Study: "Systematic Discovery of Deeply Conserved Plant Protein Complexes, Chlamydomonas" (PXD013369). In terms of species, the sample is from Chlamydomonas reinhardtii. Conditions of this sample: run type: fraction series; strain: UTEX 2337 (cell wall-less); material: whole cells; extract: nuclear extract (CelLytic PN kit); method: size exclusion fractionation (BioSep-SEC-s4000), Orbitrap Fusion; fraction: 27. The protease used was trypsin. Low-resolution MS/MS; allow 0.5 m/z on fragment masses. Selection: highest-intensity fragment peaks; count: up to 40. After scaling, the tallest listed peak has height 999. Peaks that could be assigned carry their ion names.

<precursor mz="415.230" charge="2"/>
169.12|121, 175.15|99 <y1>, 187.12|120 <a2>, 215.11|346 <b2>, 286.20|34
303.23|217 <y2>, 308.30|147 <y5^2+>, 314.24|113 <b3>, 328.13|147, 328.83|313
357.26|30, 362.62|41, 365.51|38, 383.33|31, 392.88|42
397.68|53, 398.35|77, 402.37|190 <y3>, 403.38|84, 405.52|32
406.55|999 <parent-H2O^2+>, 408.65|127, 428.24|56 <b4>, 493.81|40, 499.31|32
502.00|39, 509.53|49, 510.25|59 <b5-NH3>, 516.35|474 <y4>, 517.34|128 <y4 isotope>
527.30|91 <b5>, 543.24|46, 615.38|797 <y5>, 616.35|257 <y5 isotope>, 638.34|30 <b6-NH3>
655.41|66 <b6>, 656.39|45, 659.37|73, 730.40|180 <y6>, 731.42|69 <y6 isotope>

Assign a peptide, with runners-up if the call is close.
VDVNVQR (secure)

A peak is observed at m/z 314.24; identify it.
The m/z 314.24 peak is b3, meaning the first 3 residues (VDV), charge 1+.

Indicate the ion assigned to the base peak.
m/z 406.55 corresponds to parent-H2O^2+, i.e. the whole peptide after loss of water.

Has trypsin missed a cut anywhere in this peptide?
Count: 0.